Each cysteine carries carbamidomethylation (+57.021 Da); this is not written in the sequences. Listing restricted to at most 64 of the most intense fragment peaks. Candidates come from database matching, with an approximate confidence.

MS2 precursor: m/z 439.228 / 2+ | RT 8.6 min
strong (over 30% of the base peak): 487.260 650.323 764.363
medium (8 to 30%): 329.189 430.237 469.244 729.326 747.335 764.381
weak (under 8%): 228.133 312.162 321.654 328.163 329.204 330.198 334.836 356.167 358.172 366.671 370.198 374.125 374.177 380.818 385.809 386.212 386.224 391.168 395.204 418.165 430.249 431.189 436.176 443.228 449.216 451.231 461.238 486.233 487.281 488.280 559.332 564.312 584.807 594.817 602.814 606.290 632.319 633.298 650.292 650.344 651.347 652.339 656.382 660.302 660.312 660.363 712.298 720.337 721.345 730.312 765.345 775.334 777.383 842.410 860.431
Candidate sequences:
1) LNYGTPGR | 0.99
PTMs: none
Theoretical neutral mass: 876.4454 Da
Bonds covered: 5 of 7
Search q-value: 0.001
Source protein: TonB-dependent receptor (CA606_05655, A0A290MW87)
Protein positions: 633-640
Organism: Caulobacter vibrioides
Observed mass: 876.441 Da
Specificity: one end was not made by the enzyme
Order not fixed by the main ion series: P6-R8
Peak assignments:
650.32: y6
487.26: y5
764.36: y7
747.34: y7-NH3
329.19: y3
430.24: y4
469.24: y5-H2O
228.13: b2
632.32: y6-H2O
312.16: y3-NH3
633.30: y6-NH3
374.18: y7-NH3²⁺
431.19: b4-NH3

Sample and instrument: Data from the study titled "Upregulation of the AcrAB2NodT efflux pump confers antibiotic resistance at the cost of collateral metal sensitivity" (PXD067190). Organism: Caulobacter vibrioides. Conditions of this sample: material: whole cells (total protein fraction). The digestion used trypsin. The spectra were recorded on timsTOF Pro.